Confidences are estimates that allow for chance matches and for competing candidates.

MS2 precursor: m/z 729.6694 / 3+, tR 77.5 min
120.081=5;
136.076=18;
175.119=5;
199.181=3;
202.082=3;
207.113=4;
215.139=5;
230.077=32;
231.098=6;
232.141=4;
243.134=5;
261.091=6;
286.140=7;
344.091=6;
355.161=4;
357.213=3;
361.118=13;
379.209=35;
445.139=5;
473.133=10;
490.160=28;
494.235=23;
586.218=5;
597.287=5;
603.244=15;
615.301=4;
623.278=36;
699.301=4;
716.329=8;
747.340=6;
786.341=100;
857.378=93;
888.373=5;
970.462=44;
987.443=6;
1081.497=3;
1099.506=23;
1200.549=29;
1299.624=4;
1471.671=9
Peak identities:
imm. F 120.081
imm. Y 136.076
y1 175.119
a2 202.082
int(EI-CO) 215.139
b2 230.077
int(TE) 231.098
y2 232.141
int(EI) 243.134
int(ME) 261.091
int(LGD) 286.140
b3-NH3 344.091
b3 361.118
y3 379.209
b4-NH3 473.133
b4 490.160
y4 494.235
b5-NH3 586.218
b5 603.244
y5 623.278
b6-NH3 699.301
b6 716.329
y6 786.341
y7 857.378
b8 888.373
y8 970.462
b9 987.443
y9-H2O 1081.497
y9 1099.506
y10 1200.549
y11 1299.624
y13 1471.671
Putative IDs:
1. DNMEILGDVTELAYEDFGR (99%)
Modifications: none
Formula: C94H143N23O35S
Monoisotopic mass: 2185.9838 Da
Precursor mass error: +1.2 ppm
Observed mass: 2185.986 Da
Residues the ladder does not order: D1-N2, G7-D8

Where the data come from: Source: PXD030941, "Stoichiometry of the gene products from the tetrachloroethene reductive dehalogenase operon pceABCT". The proteins were cleaved with trypsin. Data were collected on Orbitrap Exploris 480.